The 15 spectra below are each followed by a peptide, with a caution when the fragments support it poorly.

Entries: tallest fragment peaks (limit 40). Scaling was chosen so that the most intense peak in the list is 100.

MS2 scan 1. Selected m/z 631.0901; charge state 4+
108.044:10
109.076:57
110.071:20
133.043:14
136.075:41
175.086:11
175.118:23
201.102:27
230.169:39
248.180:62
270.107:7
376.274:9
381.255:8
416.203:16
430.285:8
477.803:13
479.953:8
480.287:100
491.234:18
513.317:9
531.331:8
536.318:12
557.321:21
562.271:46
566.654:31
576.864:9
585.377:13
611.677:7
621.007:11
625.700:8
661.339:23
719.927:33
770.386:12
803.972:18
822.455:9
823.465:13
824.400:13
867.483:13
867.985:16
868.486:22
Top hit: (tmt)-RNVNVK(tmt)PGDVC(cam)YVAGW(ox)GR
Confidence: 40%
Fragment matches: immonium C(cam) at 133.043; immonium Y at 136.075; y1 at 175.118; cleaved tag at 230.169; int PGD at 270.107; y3-H2O at 416.203; b9+++ at 480.287; y4 at 491.234; y5 at 562.271; b11+++ at 566.654; b6-NH3++ at 576.864; b6++ at 585.377; b12+++ at 621.007; y6 at 661.339; b9++ at 719.927; y7 at 824.400

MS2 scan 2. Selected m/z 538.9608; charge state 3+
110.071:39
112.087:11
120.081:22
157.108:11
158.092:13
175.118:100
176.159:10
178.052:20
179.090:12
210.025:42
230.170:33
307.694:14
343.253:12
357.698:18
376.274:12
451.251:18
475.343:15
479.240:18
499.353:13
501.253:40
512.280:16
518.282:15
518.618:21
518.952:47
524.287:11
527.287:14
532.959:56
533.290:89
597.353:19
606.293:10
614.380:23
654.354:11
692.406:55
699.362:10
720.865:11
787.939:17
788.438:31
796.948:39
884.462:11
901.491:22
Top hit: none found

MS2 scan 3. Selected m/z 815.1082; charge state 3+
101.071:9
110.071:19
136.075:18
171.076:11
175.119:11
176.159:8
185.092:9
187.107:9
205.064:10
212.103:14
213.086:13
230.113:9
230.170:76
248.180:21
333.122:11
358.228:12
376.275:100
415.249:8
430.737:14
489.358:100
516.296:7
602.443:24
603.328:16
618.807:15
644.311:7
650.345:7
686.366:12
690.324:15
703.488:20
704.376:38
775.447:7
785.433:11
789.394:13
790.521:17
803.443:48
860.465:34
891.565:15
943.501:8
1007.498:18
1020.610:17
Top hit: (tmt)-QTGSTVGM(ox)QTSVETSTLLK(tmt) as its M+1 isotope
Confidence: 98%
Modified residues: a TMT 6/10/11-plex tag on the N-terminus, oxidation on M8 and a TMT 6/10/11-plex tag on K19
Fragment matches: immonium Q at 101.071; int SV at 187.107; int GM(ox) at 205.064; int QT-H2O at 212.103; int QT at 230.113; cleaved tag at 230.170; int GM(ox)Q at 333.122; b1 at 358.228; y1 at 376.275; y2 at 489.358; b3 at 516.296; y3 at 602.443; b4 at 603.328; b5-H2O at 686.366; y4 at 703.488; b5 at 704.376; a6 at 775.447; b6-H2O at 785.433; y5 at 790.521; b6 at 803.443; b7 at 860.465; y6 at 891.565; b8-CH4SO at 943.501; b8 at 1007.498; y7 at 1020.610

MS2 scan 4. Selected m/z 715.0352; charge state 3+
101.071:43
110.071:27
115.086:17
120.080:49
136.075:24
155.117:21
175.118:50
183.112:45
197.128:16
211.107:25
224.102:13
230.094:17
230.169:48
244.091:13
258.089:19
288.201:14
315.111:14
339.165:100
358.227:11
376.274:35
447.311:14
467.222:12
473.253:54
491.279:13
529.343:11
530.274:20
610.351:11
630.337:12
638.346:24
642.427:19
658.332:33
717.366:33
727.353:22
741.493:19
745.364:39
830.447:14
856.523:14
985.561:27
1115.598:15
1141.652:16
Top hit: (tmt)-AGN(deam)GQSPC(cam)GVEDVLQLLR
Confidence: 99%
Modified residues: a TMT 6/10/11-plex tag on the N-terminus, deamidation on N3 and carbamidomethylation on C8
Fragment matches: immonium Q at 101.071; y1 at 175.118; cleaved tag at 230.169; y2 at 288.201; int PC(cam)G at 315.111; b2 at 358.227; b3 at 473.253; y4 at 529.343; b4 at 530.274; a5 at 630.337; y5 at 642.427; b5 at 658.332; a6 at 717.366; b6-H2O at 727.353; y6 at 741.493; b6 at 745.364; y7 at 856.523; y8 at 985.561; y10 at 1141.652

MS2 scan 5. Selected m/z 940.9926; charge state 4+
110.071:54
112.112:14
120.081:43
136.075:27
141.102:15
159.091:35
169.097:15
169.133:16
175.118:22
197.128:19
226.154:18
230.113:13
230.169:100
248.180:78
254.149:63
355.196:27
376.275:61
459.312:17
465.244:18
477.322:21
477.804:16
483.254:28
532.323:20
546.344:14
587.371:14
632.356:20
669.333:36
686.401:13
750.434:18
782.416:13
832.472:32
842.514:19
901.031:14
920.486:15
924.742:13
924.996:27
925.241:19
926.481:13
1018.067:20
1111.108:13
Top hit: (tmt)-SSSGLLEWDSK(tmt)SDALETLGFLNHYQM(ox)K(tmt) as its M+1 isotope
Confidence: 40%
Fragment matches: immonium H at 110.071; immonium F at 120.081; immonium Y at 136.075; immonium W at 159.091; cleaved tag at 230.169; y1 at 376.275; y2-CH4SO at 459.312; y3-CH4SO at 587.371; y4-CH4SO at 750.434; p-CH4SO++++ at 924.742; p-CH4SO++++ M+1 at 924.996; p-CH4SO++++ M+2 at 925.241

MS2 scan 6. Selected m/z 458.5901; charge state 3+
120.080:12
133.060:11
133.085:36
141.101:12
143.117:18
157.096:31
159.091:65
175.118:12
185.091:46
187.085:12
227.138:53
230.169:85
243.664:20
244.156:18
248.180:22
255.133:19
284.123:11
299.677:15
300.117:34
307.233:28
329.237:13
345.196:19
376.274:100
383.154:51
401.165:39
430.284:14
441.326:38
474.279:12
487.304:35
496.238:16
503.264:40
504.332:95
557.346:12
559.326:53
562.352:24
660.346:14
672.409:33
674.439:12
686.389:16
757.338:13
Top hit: (tmt)-DTGIPADIWR as its M+1 isotope
Confidence: 30%
Fragment matches: immonium W at 159.091; y1 at 175.118; cleaved tag at 230.169; b1 at 345.196; y3 at 474.279; b3 at 503.264; y5 at 660.346

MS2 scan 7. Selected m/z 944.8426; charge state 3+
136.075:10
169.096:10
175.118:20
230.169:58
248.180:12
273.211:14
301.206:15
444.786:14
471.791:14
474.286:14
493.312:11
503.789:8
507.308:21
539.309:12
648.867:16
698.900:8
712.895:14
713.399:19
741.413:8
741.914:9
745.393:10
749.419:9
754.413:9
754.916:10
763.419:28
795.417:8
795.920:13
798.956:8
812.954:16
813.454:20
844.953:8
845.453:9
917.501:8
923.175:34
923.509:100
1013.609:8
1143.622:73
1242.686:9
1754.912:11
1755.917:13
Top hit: (tmt)-ASNM(ox)K(tmt)APGEQTVPALNLQNAFR as its M+1 isotope
Confidence: 90%
Modified residues: a TMT 6/10/11-plex tag on the N-terminus, oxidation on M4 and a TMT 6/10/11-plex tag on K5
Fragment matches: y1 at 175.118; cleaved tag at 230.169; a1 at 273.211; b1 at 301.206; a3 at 474.286; b5++ at 503.789; b6++ at 539.309; b11++ at 795.417; b11++ M+1 at 795.920; b12++ at 844.953; b12++ M+1 at 845.453; p-CH4SO+++ at 923.175; p-CH4SO+++ M+1 at 923.509; b6-CH4SO at 1013.609; y10 at 1143.622; y11 at 1242.686; y16 at 1754.912; y16 M+1 at 1755.917

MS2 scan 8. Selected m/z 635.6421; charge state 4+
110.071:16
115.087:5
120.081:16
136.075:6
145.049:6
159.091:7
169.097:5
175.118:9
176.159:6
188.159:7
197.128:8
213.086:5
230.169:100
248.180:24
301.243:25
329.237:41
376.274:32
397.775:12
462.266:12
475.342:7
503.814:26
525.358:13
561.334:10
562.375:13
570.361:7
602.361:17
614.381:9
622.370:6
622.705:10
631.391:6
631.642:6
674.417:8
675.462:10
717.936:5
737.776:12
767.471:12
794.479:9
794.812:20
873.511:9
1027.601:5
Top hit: (tmt)-VPVIRPDVAK(tmt)W(ox)ELSVK(tmt)
Confidence: 70%
Fragment matches: immonium W at 159.091; int PV at 197.128; int PD at 213.086; cleaved tag at 230.169; a1 at 301.243; b1 at 329.237; y1 at 376.274; b5++ at 397.775; y2 at 475.342; b7++ at 503.814; b3 at 525.358; y3 at 562.375; b12+++ at 622.370; b12+++ M+1 at 622.705; p-NH3++++ at 631.391; p-NH3++++ M+1 at 631.642; y4 at 675.462; y8++ at 717.936; y15+++ at 737.776; y9++ at 767.471; y11++ at 873.511

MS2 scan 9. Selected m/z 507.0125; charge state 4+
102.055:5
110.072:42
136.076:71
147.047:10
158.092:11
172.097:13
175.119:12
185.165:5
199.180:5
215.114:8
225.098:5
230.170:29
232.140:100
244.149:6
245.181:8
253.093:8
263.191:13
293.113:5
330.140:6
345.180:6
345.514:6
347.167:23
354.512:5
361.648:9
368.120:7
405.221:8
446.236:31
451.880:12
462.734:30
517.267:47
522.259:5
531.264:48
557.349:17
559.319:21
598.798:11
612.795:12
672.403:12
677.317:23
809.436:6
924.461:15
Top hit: (tmt)-VK(succ)HDDHYELIVDGR
Confidence: 90%
Modified residues: a TMT 6/10/11-plex tag on the N-terminus and succinylation on K2
Fragment matches: immonium E at 102.055; immonium H at 110.072; immonium Y at 136.076; y1-NH3 at 158.092; y1 at 175.119; y2-NH3 at 215.114; int HD-CO at 225.098; cleaved tag at 230.170; y2 at 232.140; int HD at 253.093; int YE at 293.113; y3-NH3 at 330.140; y3 at 347.167; b6+++ at 354.512; int HDD at 368.120; b4++ at 405.221; y4 at 446.236; b8+++ at 451.880; b5++ at 462.734; b6-H2O++ at 522.259; b6++ at 531.264; b2 at 557.349; y5 at 559.319; b7++ at 612.795; y6 at 672.403; b8++ at 677.317; b4 at 809.436; b5 at 924.461

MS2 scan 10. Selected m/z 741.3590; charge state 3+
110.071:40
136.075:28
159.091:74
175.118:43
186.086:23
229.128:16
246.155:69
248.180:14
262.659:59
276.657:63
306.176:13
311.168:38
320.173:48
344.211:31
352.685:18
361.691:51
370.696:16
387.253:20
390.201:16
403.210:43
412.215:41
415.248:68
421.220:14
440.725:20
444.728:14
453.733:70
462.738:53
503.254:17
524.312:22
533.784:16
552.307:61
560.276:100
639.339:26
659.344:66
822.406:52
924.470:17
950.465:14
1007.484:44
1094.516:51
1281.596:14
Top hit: (tmt)-NAHSTTTWSGQYVGGAEAR
Confidence: 75%
Fragment matches: immonium H at 110.071; immonium Y at 136.075; immonium W at 159.091; y1 at 175.118; int GQ at 186.086; y2-NH3 at 229.128; y2 at 246.155; b3++ at 276.657; b4-H2O++ at 311.168; b4++ at 320.173; b1 at 344.211; b5-H2O++ at 361.691; b5++ at 370.696; a2 at 387.253; b6-H2O++ at 412.215; b2 at 415.248; b6++ at 421.220; b7-H2O++ at 462.738; y5 at 503.254; a3 at 524.312; b3 at 552.307; y6 at 560.276; b4 at 639.339; y7 at 659.344; y8 at 822.406; b7-H2O at 924.470; y9 at 950.465; y10 at 1007.484; y11 at 1094.516

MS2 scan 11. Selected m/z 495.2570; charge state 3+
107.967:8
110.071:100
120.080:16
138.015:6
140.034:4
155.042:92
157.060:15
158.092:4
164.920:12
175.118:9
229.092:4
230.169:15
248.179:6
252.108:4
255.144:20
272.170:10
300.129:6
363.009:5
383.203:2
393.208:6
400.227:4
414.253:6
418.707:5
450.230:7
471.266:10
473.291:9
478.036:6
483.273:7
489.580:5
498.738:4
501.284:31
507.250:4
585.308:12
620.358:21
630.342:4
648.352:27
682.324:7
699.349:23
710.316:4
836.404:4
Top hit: (tmt)-PSSFHNNAQPR
Confidence: 99%
Modified residues: a TMT 6/10/11-plex tag on the N-terminus
Fragment matches: immonium H at 110.071; immonium F at 120.080; y1-NH3 at 158.092; y1 at 175.118; int NN at 229.092; cleaved tag at 230.169; int HN at 252.108; y2-NH3 at 255.144; y2 at 272.170; int NNA at 300.129; y3-NH3 at 383.203; b5++ at 393.208; y3 at 400.227; b2 at 414.253; y7++ at 418.707; b6++ at 450.230; y4 at 471.266; a3 at 473.291; b3-H2O at 483.273; p-NH3+++ at 489.580; b7-NH3++ at 498.738; b3 at 501.284; b7++ at 507.250; y5 at 585.308; a4 at 620.358; b4-H2O at 630.342; b4 at 648.352; y6-NH3 at 682.324; y6 at 699.349; y7 at 836.404

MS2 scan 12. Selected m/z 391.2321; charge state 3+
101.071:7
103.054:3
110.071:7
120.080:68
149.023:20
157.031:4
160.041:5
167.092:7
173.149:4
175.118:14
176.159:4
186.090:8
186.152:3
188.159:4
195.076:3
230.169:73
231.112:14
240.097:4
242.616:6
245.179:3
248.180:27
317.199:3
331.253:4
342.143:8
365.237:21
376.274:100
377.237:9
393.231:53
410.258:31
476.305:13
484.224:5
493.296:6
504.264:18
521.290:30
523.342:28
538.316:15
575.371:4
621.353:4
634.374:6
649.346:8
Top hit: (tmt)-FVVIH(cam)DR
Confidence: 30%
Fragment matches: immonium H at 110.071; immonium F at 120.080; y1 at 175.118; cleaved tag at 230.169; y3++ at 242.616; b1 at 377.237; b2 at 476.305; y3 at 484.224; b3 at 575.371

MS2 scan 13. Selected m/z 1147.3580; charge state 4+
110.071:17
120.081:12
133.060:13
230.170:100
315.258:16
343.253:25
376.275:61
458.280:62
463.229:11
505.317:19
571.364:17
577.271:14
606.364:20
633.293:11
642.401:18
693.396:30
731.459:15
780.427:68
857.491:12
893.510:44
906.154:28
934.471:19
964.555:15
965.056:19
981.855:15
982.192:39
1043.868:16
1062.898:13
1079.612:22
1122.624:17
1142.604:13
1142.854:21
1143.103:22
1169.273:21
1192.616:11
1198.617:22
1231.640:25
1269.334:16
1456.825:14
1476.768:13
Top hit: (tmt)-IDLAGSALSGILDK(tmt)DLSDRSNDIDLEGFDSVISSTEK(tmt) as its M+3 isotope
Confidence: 80%
Other possibilities: (tmt)-IDLAGSALSGILDK(tmt)DLSDRSN(deam)DIDLEGFDSVISSTEK(tmt) as its M+2 isotope (5%)
Fragment matches (first sequence): immonium F at 120.081; cleaved tag at 230.170; a1 at 315.258; b1 at 343.253; y1 at 376.275; b2 at 458.280; y2 at 505.317; b3 at 571.364; y3 at 606.364; b4 at 642.401; y4 at 693.396; y5 at 780.427; b7 at 857.491; y6 at 893.510; b15++ at 964.555; b15++ M+1 at 965.056; b24+++ at 981.855; b24+++ M+1 at 982.192; y8 at 1079.612

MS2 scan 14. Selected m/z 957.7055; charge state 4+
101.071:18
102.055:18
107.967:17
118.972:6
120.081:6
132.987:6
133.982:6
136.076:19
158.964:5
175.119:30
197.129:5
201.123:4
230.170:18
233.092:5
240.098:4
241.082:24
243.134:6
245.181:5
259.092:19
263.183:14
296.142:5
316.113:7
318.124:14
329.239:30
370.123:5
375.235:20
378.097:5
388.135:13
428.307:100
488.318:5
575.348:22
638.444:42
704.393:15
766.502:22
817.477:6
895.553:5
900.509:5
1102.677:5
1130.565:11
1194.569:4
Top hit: (tmt)-VVPLQQGDEGEEEEEELYSELDDM(ox)LESITVR as its M+2 isotope
Confidence: 85%
Modified residues: a TMT 6/10/11-plex tag on the N-terminus and oxidation on M24
Fragment matches: immonium Q at 101.071; immonium E at 102.055; immonium Y at 136.076; y1 at 175.119; int VP at 197.129; int SI at 201.123; cleaved tag at 230.170; int EE-H2O at 241.082; int EL at 243.134; int EE at 259.092; int EGE at 316.113; b1 at 329.239; int EEE-H2O at 370.123; y3 at 375.235; int DDM(ox) at 378.097; int EEE at 388.135; b2 at 428.307; y4 at 488.318; y5 at 575.348; b4 at 638.444; y6 at 704.393; b5 at 766.502; y7 at 817.477; y8-CH4SO at 900.509; y10-CH4SO at 1130.565; y10 at 1194.569

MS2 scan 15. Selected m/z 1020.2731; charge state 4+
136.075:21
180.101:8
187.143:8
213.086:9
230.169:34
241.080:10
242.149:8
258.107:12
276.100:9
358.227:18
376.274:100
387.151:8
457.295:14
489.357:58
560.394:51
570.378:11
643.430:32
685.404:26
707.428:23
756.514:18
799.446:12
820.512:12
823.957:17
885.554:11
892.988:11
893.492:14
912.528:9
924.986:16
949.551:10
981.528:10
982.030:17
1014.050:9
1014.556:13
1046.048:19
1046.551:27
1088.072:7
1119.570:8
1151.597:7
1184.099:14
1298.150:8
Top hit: (tmt)-QVLDNLTM(diox)EK(tmt)SDLEMQYETLQEELM(ox)ALK(tmt)
Confidence: 20%
Other possibilities: (tmt)-QVLDNLTMEK(tmt)SDLEM(diox)QYETLQEELM(ox)ALK(tmt) (15%)
Fragment matches (first sequence): immonium Y at 136.075; cleaved tag at 230.169; int LQ at 242.149; int QE at 258.107; b1 at 358.227; y1 at 376.274; int QEE at 387.151; b2 at 457.295; y2 at 489.357; y3 at 560.394; b3 at 570.378; y4-CH4SO at 643.430; b4 at 685.404; y4 at 707.428; y5-CH4SO at 756.514; b5 at 799.446; y5 at 820.512; y6-CH4SO at 885.554; b6 at 912.528; y6 at 949.551; b15++ at 1119.570

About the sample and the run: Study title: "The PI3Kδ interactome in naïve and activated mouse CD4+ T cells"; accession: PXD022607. In terms of species, the sample is from Mus musculus. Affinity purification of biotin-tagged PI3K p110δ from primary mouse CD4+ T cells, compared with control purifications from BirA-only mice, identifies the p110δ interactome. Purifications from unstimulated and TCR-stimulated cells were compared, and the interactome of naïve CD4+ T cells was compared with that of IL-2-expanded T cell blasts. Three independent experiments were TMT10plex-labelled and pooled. Streptavidin pull-down of p110δ-AviTag or control from lysates; in-gel trypsin digestion; TMT10plex labelling; high-pH reversed-phase fractionation; nLC-MS/MS on Q Exactive Plus with HCD. Sample conditions: material: CD4+ T cell blasts; extract: streptavidin affinity purification; mixed: p110δ-AviTag vs control pull-down, unstimulated vs TCR-stimulated. The enzyme used for digestion was trypsin. Setup: Q Exactive Plus, HCD.